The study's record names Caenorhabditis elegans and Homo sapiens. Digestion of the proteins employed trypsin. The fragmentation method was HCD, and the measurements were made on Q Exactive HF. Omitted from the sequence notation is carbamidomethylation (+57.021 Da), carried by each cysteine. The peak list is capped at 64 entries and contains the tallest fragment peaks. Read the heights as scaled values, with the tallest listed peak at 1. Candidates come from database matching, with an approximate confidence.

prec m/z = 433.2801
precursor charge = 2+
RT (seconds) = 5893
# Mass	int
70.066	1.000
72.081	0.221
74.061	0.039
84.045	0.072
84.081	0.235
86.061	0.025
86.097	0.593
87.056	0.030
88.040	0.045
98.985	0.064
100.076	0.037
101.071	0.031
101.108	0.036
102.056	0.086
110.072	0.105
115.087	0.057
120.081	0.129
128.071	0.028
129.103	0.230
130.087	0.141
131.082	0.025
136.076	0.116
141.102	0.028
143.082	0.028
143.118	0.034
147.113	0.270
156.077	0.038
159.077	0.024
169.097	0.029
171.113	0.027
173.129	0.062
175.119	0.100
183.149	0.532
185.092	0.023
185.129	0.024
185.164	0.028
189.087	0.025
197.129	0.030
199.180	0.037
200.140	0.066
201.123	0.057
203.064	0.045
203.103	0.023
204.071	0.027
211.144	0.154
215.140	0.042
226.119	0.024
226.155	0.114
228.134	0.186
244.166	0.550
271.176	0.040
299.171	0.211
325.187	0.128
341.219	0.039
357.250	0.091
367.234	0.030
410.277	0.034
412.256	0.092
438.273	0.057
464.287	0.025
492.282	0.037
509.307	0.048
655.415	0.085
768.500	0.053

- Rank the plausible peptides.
  1. PLNLALPK 99%

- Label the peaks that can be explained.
  70.066,immonium P
84.081,immonium K-17
86.097,immonium L/I
87.056,immonium N
101.108,immonium K
129.103,y1-18
130.087,y1-17
147.113,y1
183.149,a2
185.129,int LA
200.140,int LN-28
211.144,b2
226.155,y2-18
228.134,int LN
244.166,y2
299.171,int NLA
325.187,b3
341.219,int LNL
357.250,y3
410.277,y4-18
412.256,int LNLA
438.273,b4
492.282,b5-17
509.307,b5
655.415,y6
768.500,y7

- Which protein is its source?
  Regulator of nonsense transcripts 1 (smg-2, O76512, Caenorhabditis elegans), residues 882 to 889.

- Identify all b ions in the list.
  b2, b3, b4 and b5.

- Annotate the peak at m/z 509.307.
  m/z 509.307, ion b5, the first 5 residues (PLNLA), charge 1+.

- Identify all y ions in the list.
  y1, y2, y3, y6 and y7.